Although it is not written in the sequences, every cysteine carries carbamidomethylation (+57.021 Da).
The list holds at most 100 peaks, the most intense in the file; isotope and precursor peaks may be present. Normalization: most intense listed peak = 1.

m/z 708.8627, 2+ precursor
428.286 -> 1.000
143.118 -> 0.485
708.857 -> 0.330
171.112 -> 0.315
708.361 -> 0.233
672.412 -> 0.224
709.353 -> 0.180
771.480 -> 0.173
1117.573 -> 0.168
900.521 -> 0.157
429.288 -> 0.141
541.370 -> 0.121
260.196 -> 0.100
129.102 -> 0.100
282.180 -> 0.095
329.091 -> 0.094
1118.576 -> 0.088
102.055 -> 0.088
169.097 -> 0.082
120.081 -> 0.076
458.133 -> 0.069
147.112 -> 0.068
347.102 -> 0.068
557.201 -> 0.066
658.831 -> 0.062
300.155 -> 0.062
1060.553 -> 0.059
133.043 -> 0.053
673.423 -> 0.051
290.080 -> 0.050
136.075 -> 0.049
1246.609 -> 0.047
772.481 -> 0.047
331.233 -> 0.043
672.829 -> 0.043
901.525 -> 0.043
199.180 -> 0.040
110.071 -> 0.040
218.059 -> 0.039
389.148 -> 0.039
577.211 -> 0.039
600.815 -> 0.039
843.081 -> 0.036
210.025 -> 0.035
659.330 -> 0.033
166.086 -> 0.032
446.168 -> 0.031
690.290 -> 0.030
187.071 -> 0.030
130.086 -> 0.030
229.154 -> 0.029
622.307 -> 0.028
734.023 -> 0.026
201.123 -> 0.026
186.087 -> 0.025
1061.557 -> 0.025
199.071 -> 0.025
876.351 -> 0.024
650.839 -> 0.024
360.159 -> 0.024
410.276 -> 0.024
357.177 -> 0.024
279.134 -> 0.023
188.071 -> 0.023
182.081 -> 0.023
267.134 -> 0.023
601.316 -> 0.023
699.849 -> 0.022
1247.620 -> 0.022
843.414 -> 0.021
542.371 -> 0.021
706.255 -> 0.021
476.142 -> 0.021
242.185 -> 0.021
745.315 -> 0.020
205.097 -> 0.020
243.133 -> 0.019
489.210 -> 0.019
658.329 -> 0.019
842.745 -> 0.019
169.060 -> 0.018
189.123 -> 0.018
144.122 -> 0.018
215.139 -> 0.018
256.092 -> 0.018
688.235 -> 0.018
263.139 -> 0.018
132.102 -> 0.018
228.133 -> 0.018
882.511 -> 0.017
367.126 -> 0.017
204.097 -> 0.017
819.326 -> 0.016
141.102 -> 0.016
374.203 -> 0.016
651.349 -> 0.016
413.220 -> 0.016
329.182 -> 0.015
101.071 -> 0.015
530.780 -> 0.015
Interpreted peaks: 147.11 [y1 +K]; 260.20 [y2 +L]; 331.23 [y3 +A]; 428.29 [y4 +P]; 541.37 [y5 +I]; 672.41 [y6 +M]; 771.48 [y7 +V]; 900.52 [y8 +E]; 1060.55 [y9 +C]; 530.78 [y9(2+)]; 1117.57 [y10 +G]; 1246.61 [y11 +E]; 171.11 [b2 +GL]; 300.16 [b3 +E]; 357.18 [b4 +G]; 745.32 [b7 +CEV]; 876.35 [b8 +M]; 129.10 [y1-H2O]; 130.09 [y1-NH3]; 242.19 [y2-H2O]; 410.28 [y4-H2O]; 882.51 [y8-H2O]; 143.12 [a2]; 329.18 [a4]; 141.10 [internal PA-CO]; 169.06 [internal EG-H2O]; 169.10 [internal PA]; 187.07 [internal EG]; 215.14 [internal LE-CO]; 218.06 [internal GC]; 243.13 [internal LE]; 282.18 [internal IPA]; 290.08 [internal CE]; 329.09 [internal EGC-H2O]; 347.10 [internal EGC]; 360.16 [internal EVM]; 389.15 [internal CEV]; 413.22 [internal MIPA]; 446.17 [internal GCEV]; 476.14 [internal EGCE]; 102.06 [immonium E]; 133.04 [immonium C(cam)]; 144.12 [a2+i]; 429.29 [y4+i]; 542.37 [y5+i]; 772.48 [y7+i]; 901.53 [y8+i]; 1061.56 [y9+i]; 1118.58 [y10+i]; 1247.62 [y11+i]
Top hit: GLEGCEVMIPALK
How sure: near certain
Alternatives: nothing close
Monoisotopic mass: 1415.7153 Da
Share of listed intensity explained: 68%
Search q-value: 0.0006
Protein match: 2-oxoglutarate dehydrogenase-like, mitochondrial (OGDHL, Q9ULD0)
Protein positions: 266-278
Species: Homo sapiens

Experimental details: Organism of origin: Homo sapiens. The sample: material: prefrontal cortex, sarkosyl-insoluble filament extract; clinical group: FTLD-TDP type C; extract: sarkosyl-insoluble, chymotrypsin digest; fraction: 4. The peptides come from proteins digested with chymotrypsin. Run on Q Exactive Plus, fragmented with HCD.